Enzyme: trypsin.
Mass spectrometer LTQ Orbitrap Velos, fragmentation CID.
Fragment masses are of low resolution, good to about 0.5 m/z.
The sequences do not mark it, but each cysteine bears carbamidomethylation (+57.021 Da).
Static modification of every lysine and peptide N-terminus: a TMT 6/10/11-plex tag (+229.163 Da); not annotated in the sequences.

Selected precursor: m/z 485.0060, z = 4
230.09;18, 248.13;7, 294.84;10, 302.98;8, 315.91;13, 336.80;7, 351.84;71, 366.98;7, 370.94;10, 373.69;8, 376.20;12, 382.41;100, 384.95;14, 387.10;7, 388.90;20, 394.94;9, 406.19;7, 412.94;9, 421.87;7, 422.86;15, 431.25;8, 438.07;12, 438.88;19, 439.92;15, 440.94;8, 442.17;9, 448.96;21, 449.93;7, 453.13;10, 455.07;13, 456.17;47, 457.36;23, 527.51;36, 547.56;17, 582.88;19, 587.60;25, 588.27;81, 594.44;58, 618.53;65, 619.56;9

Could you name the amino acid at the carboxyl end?
Lysine, symbol K.

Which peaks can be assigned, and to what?
351.84  b4^2+
376.20  y1
382.41  y4^2+
422.86  b6^2+
547.56  y7^2+
582.88  y8^2+
588.27  b9^2+
618.53  y9^2+

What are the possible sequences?
1) SRNDAASQDACRK | high

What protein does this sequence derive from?
GB1/RHD3-type G domain-containing protein (PECAL_6P18470, A0A8J2SZ05), residues 499 to 511.